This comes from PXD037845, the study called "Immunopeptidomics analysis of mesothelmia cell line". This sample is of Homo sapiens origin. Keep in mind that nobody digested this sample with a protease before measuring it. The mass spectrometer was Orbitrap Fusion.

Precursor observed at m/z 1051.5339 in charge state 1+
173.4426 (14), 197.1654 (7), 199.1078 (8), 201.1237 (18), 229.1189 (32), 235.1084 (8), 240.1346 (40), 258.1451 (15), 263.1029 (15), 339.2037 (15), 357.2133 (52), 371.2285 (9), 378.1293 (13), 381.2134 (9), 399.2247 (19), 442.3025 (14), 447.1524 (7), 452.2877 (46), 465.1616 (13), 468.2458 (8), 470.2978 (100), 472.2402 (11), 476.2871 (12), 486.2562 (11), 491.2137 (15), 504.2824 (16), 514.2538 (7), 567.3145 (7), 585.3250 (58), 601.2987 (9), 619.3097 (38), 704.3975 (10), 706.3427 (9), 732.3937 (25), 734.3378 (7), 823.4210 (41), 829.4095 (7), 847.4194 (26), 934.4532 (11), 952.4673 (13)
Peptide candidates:
1. VEKIDFDSV [99%]
Mods: none
Calculated monoisotopic mass: 1050.5233 Da
Matched intensity: 77%
Bond coverage: 8 of 8
Protein: Eukaryotic translation initiation factor 3 subunit K (EIF3K, Q9UBQ5)
Location: 202-210
Precursor neutral mass: 1050.527 Da
Ions assigned: 201.1237 -> a2, 229.1189 -> b2, 235.1084 -> int DF-CO, 240.1346 -> int EK-H2O, 258.1451 -> int EK, 263.1029 -> int DF, 357.2133 -> b3, 371.2285 -> int EKI, 378.1293 -> int DFD, 442.3025 -> a4, 452.2877 -> b4-H2O, 465.1616 -> int DFDS, 470.2978 -> b4, 486.2562 -> int EKID, 491.2137 -> int IDFD, 504.2824 -> int KIDF, 567.3145 -> b5-H2O, 585.3250 -> b5, 704.3975 -> a6, 732.3937 -> b6, 823.4210 -> y7, 829.4095 -> b7-H2O, 847.4194 -> b7, 934.4532 -> b8, 952.4673 -> y8